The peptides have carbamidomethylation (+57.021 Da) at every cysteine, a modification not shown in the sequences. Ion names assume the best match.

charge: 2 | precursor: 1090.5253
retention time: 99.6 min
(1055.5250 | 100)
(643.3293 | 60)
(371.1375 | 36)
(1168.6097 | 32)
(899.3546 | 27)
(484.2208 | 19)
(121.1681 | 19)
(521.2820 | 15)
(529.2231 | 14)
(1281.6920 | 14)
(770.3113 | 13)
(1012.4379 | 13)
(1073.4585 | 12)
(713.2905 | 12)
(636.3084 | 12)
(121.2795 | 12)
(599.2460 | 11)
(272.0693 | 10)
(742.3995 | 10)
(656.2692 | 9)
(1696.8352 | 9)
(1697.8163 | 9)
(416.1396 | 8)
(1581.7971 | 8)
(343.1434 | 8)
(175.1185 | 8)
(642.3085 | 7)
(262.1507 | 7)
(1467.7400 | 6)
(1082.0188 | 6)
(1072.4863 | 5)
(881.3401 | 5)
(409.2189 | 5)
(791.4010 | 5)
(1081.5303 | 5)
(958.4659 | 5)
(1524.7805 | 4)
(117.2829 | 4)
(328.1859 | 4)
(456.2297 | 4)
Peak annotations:
  175.1185 y1
  262.1507 y2
  409.2189 y3
  643.3293 y5
  742.3995 y6
  958.4659 y8
  1055.5250 y9
  1168.6097 y10
  1281.6920 y11
  1524.7805 y14
  1581.7971 y15
  791.4010 y15^2
  1696.8352 y16
  272.0693 b2
  371.1375 b3
  484.2208 b4
  599.2460 b5
  656.2692 b6
  713.2905 b7
  770.3113 b8
  899.3546 b9
  1012.4379 b10
  881.3401 b9-18
  343.1434 a3
  456.2297 a4
  1082.0188 parent-17^2
  328.1859 int. VLD
Possible identities:
1) CQ(-nh3)VLDGGGEILPSEVPHFSR	likely, 75%
2) something else	unlikely, 25%
Observed mass: 2179.036 Da

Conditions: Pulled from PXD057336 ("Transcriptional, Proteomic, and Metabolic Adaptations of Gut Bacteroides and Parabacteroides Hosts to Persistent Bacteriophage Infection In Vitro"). Enzymatic digestion was performed using trypsin. The instrument in this experiment was Orbitrap Exploris 480; ions were fragmented by HCD.